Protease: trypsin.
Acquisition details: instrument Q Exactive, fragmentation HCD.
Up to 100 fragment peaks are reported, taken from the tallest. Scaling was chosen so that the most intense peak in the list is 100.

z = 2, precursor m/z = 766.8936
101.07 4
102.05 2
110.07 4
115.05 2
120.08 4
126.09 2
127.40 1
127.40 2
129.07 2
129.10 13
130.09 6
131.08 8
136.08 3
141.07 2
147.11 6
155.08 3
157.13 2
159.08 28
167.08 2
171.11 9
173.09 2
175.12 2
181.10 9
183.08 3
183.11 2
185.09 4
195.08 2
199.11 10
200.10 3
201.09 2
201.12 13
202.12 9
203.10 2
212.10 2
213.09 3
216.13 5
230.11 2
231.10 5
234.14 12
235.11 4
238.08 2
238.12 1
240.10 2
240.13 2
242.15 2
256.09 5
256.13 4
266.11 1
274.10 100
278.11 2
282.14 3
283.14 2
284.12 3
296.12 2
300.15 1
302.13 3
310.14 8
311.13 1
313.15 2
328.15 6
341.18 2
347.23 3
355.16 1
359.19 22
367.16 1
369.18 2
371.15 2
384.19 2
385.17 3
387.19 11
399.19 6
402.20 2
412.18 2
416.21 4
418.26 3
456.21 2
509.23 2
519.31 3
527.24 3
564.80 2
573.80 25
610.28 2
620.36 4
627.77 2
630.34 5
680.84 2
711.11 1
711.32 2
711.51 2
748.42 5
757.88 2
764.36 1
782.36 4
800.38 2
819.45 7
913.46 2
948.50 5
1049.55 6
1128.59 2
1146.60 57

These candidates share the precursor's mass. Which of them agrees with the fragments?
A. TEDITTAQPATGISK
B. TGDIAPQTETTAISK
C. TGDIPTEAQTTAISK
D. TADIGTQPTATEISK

C
Matched b and y ions: 4 for A, 12 for B, 16 for C and 5 for D.

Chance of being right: 99%
Interpreted peaks: b3 (274.10); y11 (1146.60); b2 (159.08); y11++ (573.80); a4 (359.19); int(IS) (201.12); y1-H2O (129.10); y2 (234.14); b4 (387.19); int(PT) (199.11); int(PT-H2O) (181.10); int(QT-CO) (202.12); int(PT-CO) (171.11); a2 (131.08); int(PTE-H2O) (310.14); y8 (819.45); y1 (147.11); y1-NH3 (130.09); y10 (1049.55); int(PTE) (328.15); int(PTEA) (399.19); b3-H2O (256.09); y9 (948.50); y7 (748.42); int(TE) (231.10); y2-H2O (216.13); y12++ (630.34); int(TT-H2O) (185.09); imm. Q (101.07); y6 (620.36); y5 (519.31); int(PTEAQ) (527.24); y3 (347.23); int(TEA) (302.13); int(AQ) (200.10); int(TA-H2O) (155.08); int(TEA-H2O) (284.12); y4 (418.26); int(TE-H2O) (213.09); int(EA-H2O) (183.08); int(QT-H2O) (212.10); int(EA) (201.09); imm. E (102.05); int(IS-H2O) (183.11); y11-H2O (1128.59); int(TT) (203.10); y11-H2O++ (564.80); b2-H2O (141.07); precursor-H2O++ (757.88); b4-H2O (369.18); int(AQTT) (402.20); int(QT) (230.11); int(TA) (173.09)